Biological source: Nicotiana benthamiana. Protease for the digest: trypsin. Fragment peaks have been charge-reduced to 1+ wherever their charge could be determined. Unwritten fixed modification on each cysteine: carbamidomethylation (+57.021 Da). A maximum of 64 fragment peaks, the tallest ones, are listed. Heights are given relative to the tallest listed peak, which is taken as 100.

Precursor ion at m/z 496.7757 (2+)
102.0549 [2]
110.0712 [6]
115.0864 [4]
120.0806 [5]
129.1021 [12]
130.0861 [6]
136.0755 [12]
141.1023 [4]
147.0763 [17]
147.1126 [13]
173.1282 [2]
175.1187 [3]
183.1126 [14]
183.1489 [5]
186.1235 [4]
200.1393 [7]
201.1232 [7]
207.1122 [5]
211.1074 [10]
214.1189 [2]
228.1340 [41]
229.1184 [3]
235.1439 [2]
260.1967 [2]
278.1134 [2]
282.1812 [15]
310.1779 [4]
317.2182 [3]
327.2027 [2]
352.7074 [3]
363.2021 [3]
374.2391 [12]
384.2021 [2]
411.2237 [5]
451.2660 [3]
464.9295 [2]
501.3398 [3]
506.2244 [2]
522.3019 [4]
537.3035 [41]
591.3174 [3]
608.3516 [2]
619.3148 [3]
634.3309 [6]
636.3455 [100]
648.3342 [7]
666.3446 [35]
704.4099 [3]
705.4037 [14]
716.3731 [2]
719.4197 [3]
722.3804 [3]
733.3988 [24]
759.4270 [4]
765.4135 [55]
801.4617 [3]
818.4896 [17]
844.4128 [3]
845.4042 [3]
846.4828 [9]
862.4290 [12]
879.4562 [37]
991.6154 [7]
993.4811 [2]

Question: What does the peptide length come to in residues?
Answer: A total of 9 residues.

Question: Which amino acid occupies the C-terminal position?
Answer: It is lysine (K).

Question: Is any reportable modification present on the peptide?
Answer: No modifications to list.

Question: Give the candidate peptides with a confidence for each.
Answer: LNVEYGGIK - 99%

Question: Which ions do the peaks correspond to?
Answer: 102.05 [imm. E], 129.10 [y1-H2O], 130.09 [y1-NH3], 136.08 [imm. Y], 147.11 [y1], 186.12 [int. NV-CO], 200.14 [a2], 201.12 [int. VE-CO], 211.11 [b2-NH3], 214.12 [int. NV], 228.13 [b2], 229.12 [int. VE], 260.20 [y2], 278.11 [int. YGG], 310.18 [b3-NH3], 317.22 [y3], 327.20 [b3], 374.24 [y4], 506.22 [int. NVEY], 537.30 [y5], 648.33 [y6-H2O], 666.34 [y6], 765.41 [y7], 862.43 [y8-NH3], 879.46 [y8]

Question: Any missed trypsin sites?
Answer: None present.

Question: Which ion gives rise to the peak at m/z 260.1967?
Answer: The signal at m/z 260.1967 corresponds to y2, namely the last 2 residues (IK), charge 1+.